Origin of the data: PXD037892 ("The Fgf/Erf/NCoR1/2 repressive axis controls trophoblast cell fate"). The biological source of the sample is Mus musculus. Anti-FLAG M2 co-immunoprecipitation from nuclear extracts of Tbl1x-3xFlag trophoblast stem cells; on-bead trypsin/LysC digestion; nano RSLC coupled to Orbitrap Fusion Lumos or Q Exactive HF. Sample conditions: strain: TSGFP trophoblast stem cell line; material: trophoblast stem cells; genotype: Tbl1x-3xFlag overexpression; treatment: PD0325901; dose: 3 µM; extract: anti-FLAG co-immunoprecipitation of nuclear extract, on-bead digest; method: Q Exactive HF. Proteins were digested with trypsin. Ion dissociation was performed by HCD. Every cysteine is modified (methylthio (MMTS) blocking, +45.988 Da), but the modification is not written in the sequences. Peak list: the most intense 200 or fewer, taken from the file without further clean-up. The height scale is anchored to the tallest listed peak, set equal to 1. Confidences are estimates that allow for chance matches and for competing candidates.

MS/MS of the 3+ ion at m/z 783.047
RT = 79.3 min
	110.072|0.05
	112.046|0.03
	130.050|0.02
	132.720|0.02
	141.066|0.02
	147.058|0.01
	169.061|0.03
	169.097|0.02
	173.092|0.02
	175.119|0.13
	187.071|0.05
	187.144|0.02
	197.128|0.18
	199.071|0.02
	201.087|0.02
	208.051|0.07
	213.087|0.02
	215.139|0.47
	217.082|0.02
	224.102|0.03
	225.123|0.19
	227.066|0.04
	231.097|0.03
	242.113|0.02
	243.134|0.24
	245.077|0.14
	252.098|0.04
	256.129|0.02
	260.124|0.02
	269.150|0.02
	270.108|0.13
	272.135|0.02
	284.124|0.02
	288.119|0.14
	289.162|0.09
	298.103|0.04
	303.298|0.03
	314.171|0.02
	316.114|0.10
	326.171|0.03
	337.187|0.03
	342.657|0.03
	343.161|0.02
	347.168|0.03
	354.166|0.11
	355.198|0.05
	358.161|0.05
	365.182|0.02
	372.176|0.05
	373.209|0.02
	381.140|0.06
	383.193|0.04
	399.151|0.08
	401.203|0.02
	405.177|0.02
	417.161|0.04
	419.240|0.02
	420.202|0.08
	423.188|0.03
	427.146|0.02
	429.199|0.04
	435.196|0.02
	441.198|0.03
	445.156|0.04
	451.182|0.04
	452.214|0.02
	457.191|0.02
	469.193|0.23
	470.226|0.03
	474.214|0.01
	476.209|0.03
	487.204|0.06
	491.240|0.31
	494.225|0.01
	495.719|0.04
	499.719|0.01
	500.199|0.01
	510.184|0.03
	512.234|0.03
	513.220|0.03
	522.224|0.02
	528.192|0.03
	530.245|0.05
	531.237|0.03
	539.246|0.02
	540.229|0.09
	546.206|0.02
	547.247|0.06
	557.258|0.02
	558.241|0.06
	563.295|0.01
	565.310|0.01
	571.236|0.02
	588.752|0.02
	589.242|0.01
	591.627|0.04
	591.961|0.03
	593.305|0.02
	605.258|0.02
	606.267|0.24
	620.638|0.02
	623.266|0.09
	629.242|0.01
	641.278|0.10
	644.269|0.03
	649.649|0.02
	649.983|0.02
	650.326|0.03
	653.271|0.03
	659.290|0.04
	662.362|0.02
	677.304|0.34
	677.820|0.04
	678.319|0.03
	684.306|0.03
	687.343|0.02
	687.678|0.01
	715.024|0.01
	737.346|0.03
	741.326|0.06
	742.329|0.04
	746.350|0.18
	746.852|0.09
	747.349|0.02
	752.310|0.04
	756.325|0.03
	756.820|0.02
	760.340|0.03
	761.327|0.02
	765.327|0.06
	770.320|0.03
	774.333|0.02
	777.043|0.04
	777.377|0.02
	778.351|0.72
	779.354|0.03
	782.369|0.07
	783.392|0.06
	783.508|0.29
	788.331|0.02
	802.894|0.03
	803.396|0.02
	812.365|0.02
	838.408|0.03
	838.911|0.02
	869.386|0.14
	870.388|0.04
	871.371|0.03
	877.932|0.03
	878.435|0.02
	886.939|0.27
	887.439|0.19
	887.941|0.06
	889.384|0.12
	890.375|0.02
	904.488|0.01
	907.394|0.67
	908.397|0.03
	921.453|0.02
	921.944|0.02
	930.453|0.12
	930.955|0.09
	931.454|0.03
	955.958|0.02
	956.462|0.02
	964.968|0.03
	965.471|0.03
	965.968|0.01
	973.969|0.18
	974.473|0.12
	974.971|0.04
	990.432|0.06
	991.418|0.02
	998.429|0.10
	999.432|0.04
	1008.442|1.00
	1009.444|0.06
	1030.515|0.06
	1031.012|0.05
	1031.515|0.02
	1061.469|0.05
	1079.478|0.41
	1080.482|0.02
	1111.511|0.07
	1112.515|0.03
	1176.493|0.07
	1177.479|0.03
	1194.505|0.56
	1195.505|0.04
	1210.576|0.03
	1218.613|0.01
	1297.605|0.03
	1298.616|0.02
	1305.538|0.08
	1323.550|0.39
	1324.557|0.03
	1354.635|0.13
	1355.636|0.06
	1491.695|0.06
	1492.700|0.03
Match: EGTLSSPALHGSVLEGAGHAEGDR (99%)
Formula: C97H155N31O37 | Intensity explained: 27% | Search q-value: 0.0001 | Protein's organism: Mus musculus | Precursor neutral mass: 2346.119 Da
Labelled peaks:
175.119,y1
347.168,y3
476.209,y4
547.247,y5
684.306,y6
342.657,y6++
741.326,y7
812.365,y8
869.386,y9
435.196,y9++
998.429,y10
499.719,y10++
1111.511,y11
1210.576,y12
1297.605,y13
1354.635,y14
677.820,y14++
1491.695,y15
746.350,y15++
802.894,y16++
838.408,y17++
886.939,y18++
930.453,y19++
973.969,y20++
1030.515,y21++
687.343,y21+++
187.071,b2
288.119,b3
401.203,b4
272.135,y2-H2O
737.346,y15-H2O++
877.932,y18-H2O++
921.453,y19-H2O++
964.968,y20-H2O++
169.061,b2-H2O
270.108,b3-H2O
383.193,b4-H2O
470.226,b5-H2O
557.258,b6-H2O
1218.613,b13-H2O
260.124,a3
373.209,a4
777.043,prec-H2O+++
256.129,internal SPA
343.161,internal SSPA
419.240,internal PALH
563.295,internal PALHGS
110.072,immonium H
678.319,y14++ M+1
687.678,y21+++ M+1
742.329,y7 M+1
746.852,y15++ M+1
747.349,y15++ M+2
777.377,prec-H2O+++ M+1
803.396,y16++ M+1
838.911,y17++ M+1
870.388,y9 M+1
878.435,y18-H2O++ M+1
887.439,y18++ M+1
887.941,y18++ M+2
930.955,y19++ M+1
931.454,y19++ M+2
965.471,y20-H2O++ M+1
965.968,y20-H2O++ M+2
974.473,y20++ M+1
974.971,y20++ M+2
999.432,y10 M+1
1031.012,y21++ M+1
1031.515,y21++ M+2
1112.515,y11 M+1
1298.616,y13 M+1
1355.636,y14 M+1
1492.700,y15 M+1
Probable co-eluting peptide: ELEDATETADAMNR (2+, m/z 783.34): b2 243.134, y2 289.162, b3 372.176, y3 420.202, b4 487.204, y4 491.240, b5 558.241, y5 606.267, b6 659.290, y6 677.304, y7 778.351, b7 788.331, b8 889.384, y8 907.394, y9 1008.442, y10 1079.478, y11 1194.505, y12 1323.550